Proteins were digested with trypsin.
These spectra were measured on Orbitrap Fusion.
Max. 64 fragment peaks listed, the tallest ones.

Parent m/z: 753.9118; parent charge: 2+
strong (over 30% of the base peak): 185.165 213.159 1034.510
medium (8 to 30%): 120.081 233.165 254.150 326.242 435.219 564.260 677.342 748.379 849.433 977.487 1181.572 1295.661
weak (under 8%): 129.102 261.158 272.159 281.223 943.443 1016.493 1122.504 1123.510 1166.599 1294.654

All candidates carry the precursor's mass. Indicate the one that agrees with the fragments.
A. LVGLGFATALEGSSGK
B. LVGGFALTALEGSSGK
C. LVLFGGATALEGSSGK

C. A count of matched b and y ions gives 7 for A, 7 for B and 11 for C.

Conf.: 99%
What each peak is:
213.159  b2
1034.510  y12
185.165  a2
1181.572  y13
233.165  internal-LF-CO
849.433  y9
326.242  b3
120.081  imm F
435.219  y5
564.260  y6
677.342  y7
977.487  y11
748.379  y8
1294.654  y14
261.158  internal-LF
129.102  y1-H2O
1016.493  y12-H2O